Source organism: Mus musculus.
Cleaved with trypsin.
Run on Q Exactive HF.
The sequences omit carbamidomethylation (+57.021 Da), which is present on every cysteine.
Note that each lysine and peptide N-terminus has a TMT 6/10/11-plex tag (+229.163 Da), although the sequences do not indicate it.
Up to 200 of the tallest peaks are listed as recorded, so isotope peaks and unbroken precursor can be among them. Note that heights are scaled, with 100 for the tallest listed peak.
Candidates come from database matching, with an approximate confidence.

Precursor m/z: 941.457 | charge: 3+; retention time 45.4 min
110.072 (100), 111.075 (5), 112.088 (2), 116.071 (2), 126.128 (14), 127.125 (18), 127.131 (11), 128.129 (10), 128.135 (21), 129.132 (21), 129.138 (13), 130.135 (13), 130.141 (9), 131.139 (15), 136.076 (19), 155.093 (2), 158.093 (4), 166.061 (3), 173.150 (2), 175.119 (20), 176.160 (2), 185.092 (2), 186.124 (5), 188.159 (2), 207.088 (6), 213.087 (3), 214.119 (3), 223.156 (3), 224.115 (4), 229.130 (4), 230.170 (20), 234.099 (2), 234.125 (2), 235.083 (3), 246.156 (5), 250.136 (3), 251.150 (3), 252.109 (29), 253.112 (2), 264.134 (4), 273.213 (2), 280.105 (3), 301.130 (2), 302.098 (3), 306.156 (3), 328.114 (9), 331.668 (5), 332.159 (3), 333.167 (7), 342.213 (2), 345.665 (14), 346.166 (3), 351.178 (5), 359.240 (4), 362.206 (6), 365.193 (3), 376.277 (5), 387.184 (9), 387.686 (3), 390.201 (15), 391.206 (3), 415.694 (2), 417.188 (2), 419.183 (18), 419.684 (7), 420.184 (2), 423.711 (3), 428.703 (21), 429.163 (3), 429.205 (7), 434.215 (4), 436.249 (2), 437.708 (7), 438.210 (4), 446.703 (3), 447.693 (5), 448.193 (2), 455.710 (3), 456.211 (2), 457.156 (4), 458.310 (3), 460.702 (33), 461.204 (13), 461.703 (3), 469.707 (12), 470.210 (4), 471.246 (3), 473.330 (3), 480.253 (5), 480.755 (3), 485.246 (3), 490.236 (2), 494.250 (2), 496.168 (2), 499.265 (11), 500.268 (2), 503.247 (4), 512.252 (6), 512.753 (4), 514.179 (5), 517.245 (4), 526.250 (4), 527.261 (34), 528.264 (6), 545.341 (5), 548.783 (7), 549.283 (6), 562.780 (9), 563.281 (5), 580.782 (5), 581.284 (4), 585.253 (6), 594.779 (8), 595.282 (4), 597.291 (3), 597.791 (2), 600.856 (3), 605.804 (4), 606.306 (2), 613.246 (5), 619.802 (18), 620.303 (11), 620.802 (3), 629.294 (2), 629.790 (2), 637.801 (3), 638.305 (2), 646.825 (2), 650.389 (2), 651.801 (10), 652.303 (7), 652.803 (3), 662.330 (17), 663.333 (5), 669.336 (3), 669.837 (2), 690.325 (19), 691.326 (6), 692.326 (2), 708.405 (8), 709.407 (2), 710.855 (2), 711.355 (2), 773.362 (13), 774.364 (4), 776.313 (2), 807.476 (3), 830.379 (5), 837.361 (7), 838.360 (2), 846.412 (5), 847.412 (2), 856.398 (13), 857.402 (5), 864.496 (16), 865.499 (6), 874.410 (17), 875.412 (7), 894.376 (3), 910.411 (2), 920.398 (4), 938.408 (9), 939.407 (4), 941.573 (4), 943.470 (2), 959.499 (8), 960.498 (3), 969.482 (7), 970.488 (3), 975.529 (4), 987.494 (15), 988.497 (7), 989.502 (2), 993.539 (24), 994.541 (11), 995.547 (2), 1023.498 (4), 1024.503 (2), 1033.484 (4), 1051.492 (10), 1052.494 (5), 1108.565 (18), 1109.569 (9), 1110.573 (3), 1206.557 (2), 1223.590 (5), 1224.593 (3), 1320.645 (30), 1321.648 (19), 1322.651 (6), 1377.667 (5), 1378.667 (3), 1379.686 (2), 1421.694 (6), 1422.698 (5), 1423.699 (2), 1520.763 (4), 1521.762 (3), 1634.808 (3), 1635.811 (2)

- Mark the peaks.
  110.072 -> imm(H) | 111.075 -> imm(H) 13C | 112.088 -> imm(R-17) | 126.128 -> reporter | 127.125 -> reporter | 127.131 -> reporter | 128.129 -> reporter | 128.135 -> reporter | 129.132 -> reporter | 129.138 -> reporter | 130.135 -> reporter | 130.141 -> reporter | 131.139 -> reporter | 136.076 -> imm(Y) | 158.093 -> y1-17 | 175.119 -> y1 | 185.092 -> internal PD-28 | 186.124 -> internal NV-28 | 213.087 -> internal PD | 214.119 -> internal NV | 223.156 -> internal IH-28 | 224.115 -> internal HN-28 | 229.130 -> y2-17 | 230.170 -> tag ion | 246.156 -> y2 | 251.150 -> internal IH | 252.109 -> internal HN | 253.112 -> internal HN 13C | 264.134 -> b2^2 | 301.130 -> internal HY | 302.098 -> internal DEG | 328.114 -> internal PDD | 342.213 -> y3-17 | 345.665 -> b3^2 | 346.166 -> b3^2 13C | 351.178 -> internal HNV | 359.240 -> y3 | 362.206 -> a1 | 365.193 -> internal IHN | 390.201 -> b1 | 391.206 -> b1 13C | 419.183 -> b4^2 | 419.684 -> b4^2 13C | 420.184 -> b4^2 13C2 | 429.163 -> internal TPDD | 457.156 -> internal PDDE | 458.310 -> y4 | 460.702 -> b5-18^2 | 461.204 -> b5-18^2 13C | 461.703 -> b5-18^2 13C2 | 469.707 -> b5^2 | 470.210 -> b5^2 13C | 499.265 -> a2 | 500.268 -> a2 13C | 514.179 -> internal PDDEG | 517.245 -> b6-18^2 | 526.250 -> b6^2 | 527.261 -> b2 | 528.264 -> b2 13C | 545.341 -> y5 | 594.779 -> b7^2 | 595.282 -> b7^2 13C | 613.246 -> internal PDDEGV | 651.801 -> b8^2 | 652.303 -> b8^2 13C | 652.803 -> b8^2 13C2 | 662.330 -> a3 | 663.333 -> a3 13C | 690.325 -> b3 | 691.326 -> b3 13C | 692.326 -> b3 13C2 | 708.405 -> y6 | 709.407 -> y6 13C | 773.362 -> b4-64 | 774.364 -> b4-64 13C | 807.476 -> y7 | 837.361 -> b4 | 838.360 -> b4 13C | 864.496 -> y8 | 865.499 -> y8 13C | 874.410 -> b5-64 | 875.412 -> b5-64 13C | 910.411 -> a5 | 920.398 -> b5-18 | 938.408 -> b5 | 939.407 -> b5 13C | 975.529 -> y9-18 | 987.494 -> b6-64 | 988.497 -> b6-64 13C | 989.502 -> b6-64 13C2 | 993.539 -> y9 | 994.541 -> y9 13C | 995.547 -> y9 13C2 | 1023.498 -> a6 | 1024.503 -> a6 13C | 1033.484 -> b6-18 | 1051.492 -> b6 | 1052.494 -> b6 13C | 1108.565 -> y10 | 1109.569 -> y10 13C | 1110.573 -> y10 13C2 | 1206.557 -> y11-17 | 1223.590 -> y11 | 1224.593 -> y11 13C | 1320.645 -> y12 | 1321.648 -> y12 13C | 1322.651 -> y12 13C2 | 1421.694 -> y13 | 1422.698 -> y13 13C | 1423.699 -> y13 13C2 | 1520.763 -> y14 | 1521.762 -> y14 13C | 1634.808 -> y15 | 1635.811 -> y15 13C

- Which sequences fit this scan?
  CHYM(+15.99)TIHNVTPDDEGVYSVIAR
ID confidence: 0.99

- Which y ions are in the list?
  y1, y2, y3, y4, y5, y6, y7, y8, y9, y10, y11, y12, y13, y14 and y15.

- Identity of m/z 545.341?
  The m/z 545.341 peak is y5, meaning the last 5 residues (SVIAR), charge 1+.